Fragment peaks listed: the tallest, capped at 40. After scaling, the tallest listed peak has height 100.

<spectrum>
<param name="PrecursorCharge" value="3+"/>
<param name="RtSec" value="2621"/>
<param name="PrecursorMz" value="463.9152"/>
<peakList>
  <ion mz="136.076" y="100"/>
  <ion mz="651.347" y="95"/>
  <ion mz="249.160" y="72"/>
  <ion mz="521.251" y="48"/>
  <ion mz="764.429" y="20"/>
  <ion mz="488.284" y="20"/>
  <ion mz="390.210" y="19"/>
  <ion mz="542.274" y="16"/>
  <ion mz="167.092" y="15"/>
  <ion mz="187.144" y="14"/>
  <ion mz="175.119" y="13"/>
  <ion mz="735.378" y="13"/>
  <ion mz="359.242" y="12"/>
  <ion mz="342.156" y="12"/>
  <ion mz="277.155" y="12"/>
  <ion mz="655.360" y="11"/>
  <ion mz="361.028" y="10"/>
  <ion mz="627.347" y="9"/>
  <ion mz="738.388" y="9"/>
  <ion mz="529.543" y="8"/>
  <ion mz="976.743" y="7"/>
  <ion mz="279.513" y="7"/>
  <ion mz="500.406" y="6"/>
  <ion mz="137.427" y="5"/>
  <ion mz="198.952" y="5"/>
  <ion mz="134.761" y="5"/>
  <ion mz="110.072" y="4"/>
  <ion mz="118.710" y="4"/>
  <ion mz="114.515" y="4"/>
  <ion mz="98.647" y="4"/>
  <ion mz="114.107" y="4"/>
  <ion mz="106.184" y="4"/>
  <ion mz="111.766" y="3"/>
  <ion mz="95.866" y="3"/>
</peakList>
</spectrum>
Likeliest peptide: H(cam)FSLLTIMTNR
Confidence: toss-up, 60%
Other possibilities: (cam)-HFSLLTIMTNR [long shot, 10%]
Measured neutral mass: 1388.724 Da
Assignments (best match): 175.119 -> y1 | 390.210 -> y3 | 521.251 -> y4 | 735.378 -> y6 | 342.156 -> b2 | 542.274 -> b4 | 655.360 -> b5 | 738.388 -> b6-H2O | 167.092 -> a1 | 110.072 -> imm. H

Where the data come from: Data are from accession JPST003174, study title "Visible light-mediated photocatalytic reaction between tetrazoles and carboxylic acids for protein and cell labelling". The study develops a visible light-driven photocatalytic conversion of tetrazoles into nitrile imines that react with carboxylic acids in water, used to label carboxylic acid residues in proteins. Purified model proteins (bovine serum albumin, aldolase, chymotrypsinogen, glutathione S-transferase) and a control versus probe-treated sample were analysed by mass spectrometry to identify labelled sites. Conditions of this sample: material: bovine serum albumin protein. Cleavage enzyme: trypsin. MS2 fragmentation method: HCD.